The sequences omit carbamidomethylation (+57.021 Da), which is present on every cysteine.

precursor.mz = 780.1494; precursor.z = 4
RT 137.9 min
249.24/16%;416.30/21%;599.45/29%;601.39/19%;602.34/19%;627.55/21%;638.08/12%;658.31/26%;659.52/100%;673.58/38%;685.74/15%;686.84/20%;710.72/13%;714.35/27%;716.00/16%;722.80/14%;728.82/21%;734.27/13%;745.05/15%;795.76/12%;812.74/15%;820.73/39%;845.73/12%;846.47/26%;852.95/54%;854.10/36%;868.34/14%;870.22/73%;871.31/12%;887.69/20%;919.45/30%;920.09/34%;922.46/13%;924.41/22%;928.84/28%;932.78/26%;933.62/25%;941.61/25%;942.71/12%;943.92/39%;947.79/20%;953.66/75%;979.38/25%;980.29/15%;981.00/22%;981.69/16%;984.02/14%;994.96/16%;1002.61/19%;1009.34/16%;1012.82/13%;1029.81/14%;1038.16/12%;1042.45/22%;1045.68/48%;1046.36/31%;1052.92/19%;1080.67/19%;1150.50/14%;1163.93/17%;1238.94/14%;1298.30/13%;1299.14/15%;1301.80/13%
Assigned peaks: 416.30: y4, 659.52: y7, 887.69: y9, 1002.61: y10, 870.22: y16(2+), 943.92: y17(2+), 979.38: y18(2+), 1029.81: y19(2+), 686.84: y19(3+), 1150.50: y22(2+), 852.95: y24(3+), 627.55: b17(3+), 1009.34: b18(2+), 820.73: b22(3+), 1042.45: b10-H2O
Putative peptide: M(+15.99)LTAEEKAAVTAFWSKVHVDEVGGEALGR, confident
Molecular formula: C137H217N37O44S | Calculated mass: 3116.5601 Da | Precursor mass error: +2.7 ppm | Intensity explained: 33% | Bond coverage: 12 of 28 | Protein match: Hemoglobin beta (HBB, D4QBB3) | Location: 1-29 | Species: Bos taurus | Precursor neutral mass: 3116.568 Da | Residues the ladder does not order: M1-E5, E6-K7, A8-V10, W14-V17, E21-V22, G23-E25, A26-R29

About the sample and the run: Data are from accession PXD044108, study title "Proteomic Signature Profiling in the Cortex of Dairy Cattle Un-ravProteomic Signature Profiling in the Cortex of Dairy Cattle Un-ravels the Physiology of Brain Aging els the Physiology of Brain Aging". Taxon: Bos taurus. The sample: material: brain cortex; health: healthy; treatment: adult (7-12 years). The digestion used trypsin. The spectra come from LTQ Orbitrap, and fragmentation was by CID. Fragment tolerance: 0.5 m/z.